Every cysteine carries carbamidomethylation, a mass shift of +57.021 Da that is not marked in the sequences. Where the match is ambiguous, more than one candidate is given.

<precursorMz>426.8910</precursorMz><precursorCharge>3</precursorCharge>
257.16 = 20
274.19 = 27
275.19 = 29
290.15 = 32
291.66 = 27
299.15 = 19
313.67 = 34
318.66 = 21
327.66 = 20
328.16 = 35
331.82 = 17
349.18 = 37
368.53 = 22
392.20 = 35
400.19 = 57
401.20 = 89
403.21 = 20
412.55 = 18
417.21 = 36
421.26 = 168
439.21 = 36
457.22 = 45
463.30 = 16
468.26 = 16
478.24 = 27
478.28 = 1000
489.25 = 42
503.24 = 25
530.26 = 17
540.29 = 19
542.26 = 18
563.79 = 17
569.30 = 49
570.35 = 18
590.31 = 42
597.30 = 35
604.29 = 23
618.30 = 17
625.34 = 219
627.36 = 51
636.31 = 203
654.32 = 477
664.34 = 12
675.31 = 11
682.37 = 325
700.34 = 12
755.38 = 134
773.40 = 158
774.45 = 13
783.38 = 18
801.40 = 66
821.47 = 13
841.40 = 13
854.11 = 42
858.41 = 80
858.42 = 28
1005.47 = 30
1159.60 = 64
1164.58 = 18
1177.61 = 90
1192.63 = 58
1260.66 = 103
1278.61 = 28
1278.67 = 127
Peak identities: {"274.19": "y2 +VR", "421.26": "y3 +F", "478.28": "y4 +G", "625.34": "y5 +F", "682.37": "y6 +G", "1177.61": "y10", "597.30": "b5", "299.15": "b5(2+)", "654.32": "b6 +G", "327.66": "b6(2+)", "801.40": "b7 +F", "401.20": "b7(2+)", "858.41": "b8 +G", "1005.47": "b9 +F", "503.24": "b9(2+)", "257.16": "y2-NH3", "1159.60": "y10-H2O", "290.15": "b5-H2O(2+)", "636.31": "b6-H2O", "318.66": "b6-H2O(2+)", "783.38": "b7-H2O", "392.20": "b7-H2O(2+)", "569.30": "a5", "773.40": "a7", "1278.67": "p"}
First choice: TGHSK(hib)GFGFVR
ID confidence: 0.90
Mods: hydroxyisobutyrylation on K5
Elemental formula: C58H87N17O16
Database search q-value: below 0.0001
Taxon: Mus musculus

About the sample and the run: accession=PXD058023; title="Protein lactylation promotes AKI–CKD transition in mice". The sample is from Mus musculus. Sample conditions: material: kidney. The peptides come from proteins digested with trypsin. For these measurements the instrument was timsTOF Pro. The software merged each recognised isotope cluster into one peak at charge 1.